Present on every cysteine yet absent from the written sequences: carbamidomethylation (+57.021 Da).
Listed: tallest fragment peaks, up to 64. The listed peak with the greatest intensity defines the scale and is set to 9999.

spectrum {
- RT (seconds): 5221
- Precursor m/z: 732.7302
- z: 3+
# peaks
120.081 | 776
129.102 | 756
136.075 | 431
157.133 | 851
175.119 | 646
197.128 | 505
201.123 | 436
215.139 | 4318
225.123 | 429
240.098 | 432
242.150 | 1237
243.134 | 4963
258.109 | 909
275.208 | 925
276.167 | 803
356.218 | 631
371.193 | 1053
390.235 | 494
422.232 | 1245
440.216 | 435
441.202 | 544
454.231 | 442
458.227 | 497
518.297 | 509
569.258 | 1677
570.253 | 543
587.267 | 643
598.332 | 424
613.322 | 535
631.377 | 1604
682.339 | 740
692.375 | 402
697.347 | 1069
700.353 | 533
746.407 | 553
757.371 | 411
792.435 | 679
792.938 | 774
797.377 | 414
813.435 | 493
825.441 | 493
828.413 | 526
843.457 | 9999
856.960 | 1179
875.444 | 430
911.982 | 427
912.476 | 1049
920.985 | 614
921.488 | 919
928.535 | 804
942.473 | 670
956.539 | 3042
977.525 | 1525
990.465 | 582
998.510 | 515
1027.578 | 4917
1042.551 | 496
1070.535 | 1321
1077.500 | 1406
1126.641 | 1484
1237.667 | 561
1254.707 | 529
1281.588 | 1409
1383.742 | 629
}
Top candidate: LELQESLEQVALPDLQDKK [secure]
PTMs: none
Molecular formula: C96H162N24O34
Mass error: +0.1 ppm
Explained intensity: 81%
Bond coverage: 16 of 18
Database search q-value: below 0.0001
Protein: Uncharacterized protein (KIW84_050327, A0A9D5ABX6)
Position in protein: 165-183
Protein's organism: Pisum sativum
Order taken from the database: L1-E2
Matched peaks: 275.208 y2, 390.235 y3, 518.297 y4, 631.377 y5, 746.407 y6, 843.457 y7, 422.232 y7^2+, 956.539 y8, 1027.578 y9, 1126.641 y10, 1254.707 y11, 1383.742 y12, 692.375 y12^2+, 792.435 y14^2+, 856.960 y15^2+, 920.985 y16^2+, 977.525 y17^2+, 243.134 b2, 356.218 b3, 613.322 b5, 700.353 b6, 813.435 b7, 942.473 b8, 1070.535 b9, 129.102 y1-H2O, 825.441 y7-H2O, 1237.667 y11-NH3, 911.982 y16-H2O^2+, 912.476 y16-NH3^2+, 225.123 b2-H2O, 682.339 b6-H2O, 215.139 a2, 201.123 int SL, 240.098 int QE-H2O, 242.150 int LQ, 258.109 int QE, 371.193 int ELQ, 454.231 int PDLQ, 458.227 int LQES, 569.258 int PDLQD, 697.347 int PDLQDK, 792.938 y14^2+ iso1, 921.488 y16^2+ iso1

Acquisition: Source species: Lathyrus oleraceus. The sample: material: chloroplast membrane fraction; extract: sucrose gradient membrane fraction, in-gel tryptic digest. The digest was prepared with trypsin. MS/MS acquired on Orbitrap Eclipse.